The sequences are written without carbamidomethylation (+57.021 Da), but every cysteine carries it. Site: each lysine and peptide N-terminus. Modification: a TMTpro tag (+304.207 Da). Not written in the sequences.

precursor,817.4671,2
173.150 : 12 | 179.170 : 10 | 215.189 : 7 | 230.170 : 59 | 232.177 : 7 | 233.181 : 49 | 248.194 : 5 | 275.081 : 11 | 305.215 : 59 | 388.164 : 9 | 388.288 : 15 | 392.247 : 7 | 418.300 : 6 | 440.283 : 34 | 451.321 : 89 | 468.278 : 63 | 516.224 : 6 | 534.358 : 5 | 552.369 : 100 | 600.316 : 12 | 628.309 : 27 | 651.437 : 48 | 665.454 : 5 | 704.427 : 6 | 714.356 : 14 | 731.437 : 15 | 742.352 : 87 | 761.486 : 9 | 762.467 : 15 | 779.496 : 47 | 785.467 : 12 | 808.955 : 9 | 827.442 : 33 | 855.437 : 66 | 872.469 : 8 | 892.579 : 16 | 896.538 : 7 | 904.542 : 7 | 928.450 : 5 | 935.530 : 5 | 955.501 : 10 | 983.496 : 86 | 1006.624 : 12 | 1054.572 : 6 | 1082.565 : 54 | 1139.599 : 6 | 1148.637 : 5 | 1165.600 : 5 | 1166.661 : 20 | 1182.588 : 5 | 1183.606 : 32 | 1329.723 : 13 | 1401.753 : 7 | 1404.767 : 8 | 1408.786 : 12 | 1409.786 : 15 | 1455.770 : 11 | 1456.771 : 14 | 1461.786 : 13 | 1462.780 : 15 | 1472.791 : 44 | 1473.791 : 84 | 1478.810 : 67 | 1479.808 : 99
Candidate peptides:
1) YCNIQVTK, near certain
Formula: C60[13C]14H122N14[15N]4O20S
Mass error: +2.6 ppm
Explained intensity: 60%
Species: Homo sapiens
Termini: one end was not made by the enzyme
Order not shown by the fragments: none
Annotated peaks: y2 (552.369), y1 (451.321), b3 (742.352), b5 (983.496), b4 (855.437), b1 (468.278), cleaved tag (305.215), b6 (1082.565), y3 (651.437), y4 (779.496), a1 (440.283), a4 (827.442), b7 (1183.606), b2 (628.309), y7 (1166.661), y5 (892.579), y4-17 (762.467), a3 (714.356), y6 (1006.624), a2 (600.316), internal CN (275.081), a5 (955.501), y4-18 (761.486), internal CNI (388.164), parent-17^2+ (808.955), internal CNIQ (516.224), a6 (1054.572), b7-18 (1165.600), y2-18 (534.358), y7-18 (1148.637)

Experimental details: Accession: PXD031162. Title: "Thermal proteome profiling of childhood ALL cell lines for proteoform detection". Taxon: Homo sapiens. Experimental condition: material: cells; health: childhood B cell precursor acute lymphoblastic leukemia; extract: soluble protein after heat treatment; fraction: 56. The proteins were cleaved with trypsin. Instrument and fragmentation method: Q Exactive HF, HCD.